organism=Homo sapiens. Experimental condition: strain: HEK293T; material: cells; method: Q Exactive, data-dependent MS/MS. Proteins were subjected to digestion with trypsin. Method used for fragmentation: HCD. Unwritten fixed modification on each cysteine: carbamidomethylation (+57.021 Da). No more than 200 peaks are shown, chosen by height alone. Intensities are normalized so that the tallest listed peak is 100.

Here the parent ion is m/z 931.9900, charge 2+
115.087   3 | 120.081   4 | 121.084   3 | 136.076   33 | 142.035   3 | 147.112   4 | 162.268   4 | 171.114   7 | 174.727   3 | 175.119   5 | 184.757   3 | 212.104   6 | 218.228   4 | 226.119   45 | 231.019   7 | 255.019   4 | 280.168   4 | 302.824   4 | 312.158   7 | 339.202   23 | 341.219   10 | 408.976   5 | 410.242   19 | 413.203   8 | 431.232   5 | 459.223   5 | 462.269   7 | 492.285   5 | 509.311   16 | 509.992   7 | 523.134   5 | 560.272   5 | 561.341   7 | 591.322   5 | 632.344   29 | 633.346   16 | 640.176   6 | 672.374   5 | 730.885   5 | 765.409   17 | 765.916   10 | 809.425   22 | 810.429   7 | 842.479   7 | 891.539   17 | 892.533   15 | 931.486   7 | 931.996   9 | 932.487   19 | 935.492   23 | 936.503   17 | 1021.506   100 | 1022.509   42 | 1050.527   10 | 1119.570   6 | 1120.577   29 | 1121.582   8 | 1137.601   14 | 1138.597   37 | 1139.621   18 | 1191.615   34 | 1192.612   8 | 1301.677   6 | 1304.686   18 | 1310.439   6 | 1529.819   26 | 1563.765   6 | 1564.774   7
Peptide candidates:
1) GLYPQLAVPDAFNSSRK (99%)
Modified residues: none; Formula: C84H131N23O25; Calculated monoisotopic mass: 1861.9686 Da; Matched intensity: 57%; From protein: Probable ATP-dependent RNA helicase DHX34 (DHX34, Q14147); Protein positions: 807-823; Measured neutral mass: 1861.965 Da
Annotation:
| m/z | ion |
|---|---|
| 147.112 | y(1)+ |
| 591.322 | y(5)+ |
| 809.425 | y(7)+ |
| 1021.506 | y(9)+ |
| 1120.577 | y(10)+ |
| 1191.615 | y(11)+ |
| 1304.686 | y(12)+ |
| 1529.819 | y(14)+ |
| 765.409 | y(14)++ |
| 171.114 | b(2)+ |
| 431.232 | b(4)+ |
| 672.374 | b(6)+ |
| 842.479 | b(8)+ |
| 931.996 | prec++ |
| 226.119 | internal PQ |
| 312.158 | internal VPD |
| 339.202 | internal PQL |
| 410.242 | internal PQLA |
| 509.311 | internal PQLAV |
| 120.081 | immonium F |
| 136.076 | immonium Y |
| 765.916 | y(14)++ isotope |
| 810.429 | y(7)+ isotope |
| 1022.509 | y(9)+ isotope |
| 1121.582 | y(10)+ isotope |
| 1192.612 | y(11)+ isotope |